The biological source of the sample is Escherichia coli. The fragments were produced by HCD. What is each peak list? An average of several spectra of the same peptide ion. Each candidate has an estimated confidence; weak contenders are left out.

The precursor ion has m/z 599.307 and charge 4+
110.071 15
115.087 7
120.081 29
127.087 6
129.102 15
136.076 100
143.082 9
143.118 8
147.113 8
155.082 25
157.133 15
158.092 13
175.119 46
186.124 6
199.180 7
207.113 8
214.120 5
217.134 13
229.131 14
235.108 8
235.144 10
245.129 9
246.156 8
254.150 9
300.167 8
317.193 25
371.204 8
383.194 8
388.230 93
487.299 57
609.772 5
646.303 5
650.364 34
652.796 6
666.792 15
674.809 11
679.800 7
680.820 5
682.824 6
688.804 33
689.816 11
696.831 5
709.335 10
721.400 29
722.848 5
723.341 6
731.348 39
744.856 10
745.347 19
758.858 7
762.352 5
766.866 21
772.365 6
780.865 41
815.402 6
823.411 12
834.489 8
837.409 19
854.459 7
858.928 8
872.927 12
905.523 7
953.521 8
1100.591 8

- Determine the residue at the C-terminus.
  Arginine, symbol R.

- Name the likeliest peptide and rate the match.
  PGVELVEPTSGNTGIALAYVAAAR and a potassium ion in place of a proton (+37.956 Da), position not fixed by the fragments
Probability correct: 0.99
Competing matches: none in contention

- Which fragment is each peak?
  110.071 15 ?
115.087 7 internal AA-28
120.081 29 ?
127.087 6 a2
129.102 15 ?
136.076 100 Y immonium
143.082 9 internal AA
143.118 8 ?
147.113 8 ?
155.082 25 b2
157.133 15 ?
158.092 13 y1-17
175.119 46 y1
186.124 6 ?
199.180 7 ?
207.113 8 internal AY-28
214.120 5 internal AAA
217.134 13 ?
229.131 14 y2-17
235.108 8 internal AY
235.144 10 ?
245.129 9 ?
246.156 8 y2
254.150 9 b3
300.167 8 y3-17
317.193 25 y3
371.204 8 y4-17
383.194 8 b4
388.230 93 y4
487.299 57 y5
609.772 5 ?
646.303 5 ?
650.364 34 y6
652.796 6 ?
666.792 15 ?
674.809 11 ?
679.800 7 ?
680.820 5 ?
682.824 6 ?
688.804 33 ?
689.816 11 ?
696.831 5 ?
709.335 10 ?
721.400 29 y7
722.848 5 ?
723.341 6 ?
731.348 39 ?
744.856 10 ?
745.347 19 ?
758.858 7 ?
762.352 5 ?
766.866 21 ?
772.365 6 ?
780.865 41 ?
815.402 6 ?
823.411 12 ?
834.489 8 y8
837.409 19 ?
854.459 7 ?
858.928 8 ?
872.927 12 ?
905.523 7 y9
953.521 8 ?
1100.591 8 ?

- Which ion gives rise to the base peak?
  m/z 136.076 corresponds to Y immonium, i.e. the immonium ion of tyrosine.